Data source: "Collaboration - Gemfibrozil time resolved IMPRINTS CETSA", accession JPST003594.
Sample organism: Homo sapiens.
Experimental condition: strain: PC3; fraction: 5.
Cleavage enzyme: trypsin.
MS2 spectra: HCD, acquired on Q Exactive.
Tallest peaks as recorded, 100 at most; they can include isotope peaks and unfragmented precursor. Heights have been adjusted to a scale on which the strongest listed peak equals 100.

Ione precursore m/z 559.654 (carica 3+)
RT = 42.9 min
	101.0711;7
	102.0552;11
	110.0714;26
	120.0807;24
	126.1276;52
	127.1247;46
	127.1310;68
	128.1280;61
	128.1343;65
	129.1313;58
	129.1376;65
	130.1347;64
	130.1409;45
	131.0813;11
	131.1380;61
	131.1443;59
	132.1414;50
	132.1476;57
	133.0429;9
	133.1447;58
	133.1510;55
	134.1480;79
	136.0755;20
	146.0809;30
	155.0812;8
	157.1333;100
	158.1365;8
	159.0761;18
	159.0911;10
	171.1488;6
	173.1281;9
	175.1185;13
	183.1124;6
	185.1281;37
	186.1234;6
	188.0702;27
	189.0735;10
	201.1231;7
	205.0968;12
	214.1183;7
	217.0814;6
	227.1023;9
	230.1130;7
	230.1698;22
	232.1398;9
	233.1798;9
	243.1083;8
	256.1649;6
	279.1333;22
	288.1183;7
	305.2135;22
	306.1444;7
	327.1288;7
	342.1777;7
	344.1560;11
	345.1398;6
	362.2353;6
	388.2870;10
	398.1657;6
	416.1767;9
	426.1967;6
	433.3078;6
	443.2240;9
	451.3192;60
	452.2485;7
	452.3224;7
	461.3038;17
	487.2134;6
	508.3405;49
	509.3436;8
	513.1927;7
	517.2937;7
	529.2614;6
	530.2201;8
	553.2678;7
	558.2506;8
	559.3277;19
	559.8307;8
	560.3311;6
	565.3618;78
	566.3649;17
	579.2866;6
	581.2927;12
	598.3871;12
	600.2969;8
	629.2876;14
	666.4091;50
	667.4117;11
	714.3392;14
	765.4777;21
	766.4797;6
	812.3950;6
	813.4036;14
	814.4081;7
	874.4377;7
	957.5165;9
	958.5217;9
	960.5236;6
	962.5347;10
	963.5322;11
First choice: AIADTGANVVVTGGK(tmtpro)
Confidence: confident
Could also be: none found
Formula: C66[13C]7H126N18[15N]2O24; Calculated mass: 1675.9429 Da; Matched intensity: 71%; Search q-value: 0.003; Protein's organism: Homo sapiens
Assignments: 157.1333 a2; 134.1480 tag reporter; 565.3618 y3; 127.1310 tag reporter; 128.1343 tag reporter; 129.1376 tag reporter; 130.1347 tag reporter; 131.1380 tag reporter; 128.1280 tag reporter; 451.3192 y1; 131.1443 tag reporter; 129.1313 tag reporter; 133.1447 tag reporter; 132.1476 tag reporter; 133.1510 tag reporter; 126.1276 tag reporter; 132.1414 tag reporter; 666.4091 y4; 508.3405 y2; 127.1247 tag reporter; 130.1409 tag reporter; 185.1281 b2; 305.2135 intact tag; 765.4777 y5; 566.3649 y3 M+1; 813.4036 b9; 714.3392 b8; 344.1560 internal TGAN; 667.4117 y4 M+1; 509.3436 y2 M+1; 243.1083 internal GAN; 158.1365 a2 M+1; 600.2969 b7; 230.1130 internal TGA; 342.1777 internal GANV; 452.3224 y1 M+1; 288.1183 internal ADT; 814.4081 b9 M+1; 256.1649 b3; 766.4797 y5 M+1; 529.2614 b6; 345.1398 internal ADTG; 433.3078 y1-H2O